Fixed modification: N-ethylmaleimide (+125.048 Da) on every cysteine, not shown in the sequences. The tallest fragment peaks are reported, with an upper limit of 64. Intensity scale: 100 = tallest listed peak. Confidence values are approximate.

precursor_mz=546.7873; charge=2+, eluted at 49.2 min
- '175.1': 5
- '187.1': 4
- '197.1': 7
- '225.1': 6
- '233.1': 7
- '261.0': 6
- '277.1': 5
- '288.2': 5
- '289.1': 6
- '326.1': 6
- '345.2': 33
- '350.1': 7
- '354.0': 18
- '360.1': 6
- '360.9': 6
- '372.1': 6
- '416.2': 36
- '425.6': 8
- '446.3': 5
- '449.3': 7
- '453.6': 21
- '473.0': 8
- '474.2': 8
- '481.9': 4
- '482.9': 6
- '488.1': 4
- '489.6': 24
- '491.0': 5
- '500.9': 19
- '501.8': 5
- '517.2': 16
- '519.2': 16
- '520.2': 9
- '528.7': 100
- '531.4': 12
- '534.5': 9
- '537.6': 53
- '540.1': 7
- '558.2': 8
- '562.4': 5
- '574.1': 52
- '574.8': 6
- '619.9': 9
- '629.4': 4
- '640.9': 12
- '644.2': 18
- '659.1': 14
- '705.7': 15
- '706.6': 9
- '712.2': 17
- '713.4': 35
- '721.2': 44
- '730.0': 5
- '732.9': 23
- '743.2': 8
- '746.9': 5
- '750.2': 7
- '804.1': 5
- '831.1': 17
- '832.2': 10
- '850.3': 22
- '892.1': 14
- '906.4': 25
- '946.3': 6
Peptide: PYVIEQTSR [high]
Chemical formula: C48H77N13O16
Calculated monoisotopic mass: 1091.5611 Da
Error: -1.0 ppm
Share of listed intensity explained: 14%
Backbone bonds with an ion: 6 of 8
Termini: one end was not made by the enzyme
Residues the ladder does not order: P1-Y2, S8-R9
Peak assignments:
m/z 537.6: precursor-H2O++
m/z 831.1: b7+
m/z 712.2: b6-H2O+
m/z 619.9: y5+
m/z 473.0: b4+
m/z 360.1: b3+
m/z 261.0: b2+
m/z 491.0: y4+
m/z 730.0: b6+

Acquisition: Protein digestion was performed with trypsin. Measured on Orbitrap Fusion Lumos (CID). Fragment tolerance: 0.5 m/z.